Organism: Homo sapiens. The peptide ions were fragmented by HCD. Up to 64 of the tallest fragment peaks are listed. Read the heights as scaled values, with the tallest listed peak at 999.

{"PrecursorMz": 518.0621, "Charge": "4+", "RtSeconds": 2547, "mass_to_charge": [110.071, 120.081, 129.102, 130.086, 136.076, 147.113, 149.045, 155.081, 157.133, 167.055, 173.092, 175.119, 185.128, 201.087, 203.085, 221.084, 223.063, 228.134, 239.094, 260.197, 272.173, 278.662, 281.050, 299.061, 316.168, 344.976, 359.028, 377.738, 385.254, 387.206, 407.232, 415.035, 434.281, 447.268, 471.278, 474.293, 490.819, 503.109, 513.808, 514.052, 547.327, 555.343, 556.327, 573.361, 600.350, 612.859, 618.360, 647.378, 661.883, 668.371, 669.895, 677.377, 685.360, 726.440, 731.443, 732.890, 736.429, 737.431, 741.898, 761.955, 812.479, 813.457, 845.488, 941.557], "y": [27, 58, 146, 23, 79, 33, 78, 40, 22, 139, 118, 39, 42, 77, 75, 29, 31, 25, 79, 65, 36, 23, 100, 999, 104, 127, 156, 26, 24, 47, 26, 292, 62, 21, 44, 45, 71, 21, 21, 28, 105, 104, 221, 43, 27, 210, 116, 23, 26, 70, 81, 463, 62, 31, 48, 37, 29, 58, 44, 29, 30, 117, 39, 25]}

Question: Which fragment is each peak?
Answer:
- 175.12: y1 +R
- 278.66: y5^2
- 685.36: y6 +E
- 813.46: y7 +K
- 407.23: y7^2
- 941.56: y8 +K
- 471.28: y8^2
- 669.90: y12^2
- 726.44: y13^2 +I
- 761.96: y14^2 +A
- 812.48: y15^2 +T
- 547.33: b5
- 618.36: b6 +A
- 731.44: b7 +I
- 845.49: b8 +N
- 600.35: b6-H2O
- 513.81: precursor-NH3^4
- 120.08: imm. F

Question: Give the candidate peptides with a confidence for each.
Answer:
1. KGLFTAINLGLKKEPNVAR 99%

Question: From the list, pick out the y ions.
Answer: y1, y5, y6, y7, y8, y12, y13, y14 and y15.